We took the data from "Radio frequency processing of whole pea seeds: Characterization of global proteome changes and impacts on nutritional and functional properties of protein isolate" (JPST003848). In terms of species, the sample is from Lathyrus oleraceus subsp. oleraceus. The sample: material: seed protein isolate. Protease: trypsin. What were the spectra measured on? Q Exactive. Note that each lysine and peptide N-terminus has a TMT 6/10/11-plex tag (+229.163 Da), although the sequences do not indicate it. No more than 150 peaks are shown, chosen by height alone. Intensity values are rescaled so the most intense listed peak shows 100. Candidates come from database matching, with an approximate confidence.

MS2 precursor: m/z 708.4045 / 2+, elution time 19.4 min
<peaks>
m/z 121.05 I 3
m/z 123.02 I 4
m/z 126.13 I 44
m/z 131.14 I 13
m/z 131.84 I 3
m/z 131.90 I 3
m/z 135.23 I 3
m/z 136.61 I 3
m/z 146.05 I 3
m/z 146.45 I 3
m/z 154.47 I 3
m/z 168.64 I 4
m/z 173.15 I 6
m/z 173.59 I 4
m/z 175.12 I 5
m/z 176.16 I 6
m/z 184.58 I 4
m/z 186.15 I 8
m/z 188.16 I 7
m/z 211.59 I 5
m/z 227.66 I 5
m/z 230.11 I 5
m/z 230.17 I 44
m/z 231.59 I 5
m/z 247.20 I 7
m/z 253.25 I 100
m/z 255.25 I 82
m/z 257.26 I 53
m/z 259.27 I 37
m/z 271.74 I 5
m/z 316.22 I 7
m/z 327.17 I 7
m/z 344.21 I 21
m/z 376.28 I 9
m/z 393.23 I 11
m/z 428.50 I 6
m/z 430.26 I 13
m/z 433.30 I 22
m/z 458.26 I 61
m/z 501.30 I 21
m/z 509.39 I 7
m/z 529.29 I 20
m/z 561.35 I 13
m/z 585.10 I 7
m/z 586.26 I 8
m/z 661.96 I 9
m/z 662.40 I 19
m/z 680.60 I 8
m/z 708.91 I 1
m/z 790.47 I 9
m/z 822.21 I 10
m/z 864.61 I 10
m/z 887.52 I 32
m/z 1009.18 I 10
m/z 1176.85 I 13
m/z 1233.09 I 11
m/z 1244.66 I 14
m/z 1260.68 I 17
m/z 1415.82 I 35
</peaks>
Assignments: y1 +K = 376.28, y2 +G = 433.30, y3 +Q = 561.35, y4 +T = 662.40, y5 +Q = 790.47, y6 +P = 887.52, b1 +N = 344.21, b2 +N = 458.26, b3 +A = 529.29, a1 = 316.22, a2 = 430.26, a3 = 501.30, internal PQT = 327.17, whole tag = 230.17, reporter = 126.13, reporter = 131.14
Match: NNAPQTQGK (very high, 99%)
Calculated monoisotopic mass: 1414.7934 Da
Backbone bonds with an ion: 8 of 8
Protein match: Uncharacterized protein (KIW84_070281, A0A9D4VH50)
Residues: 266-274
Organism: Pisum sativum
Precursor neutral mass: 1414.794 Da
Order not shown by the fragments: none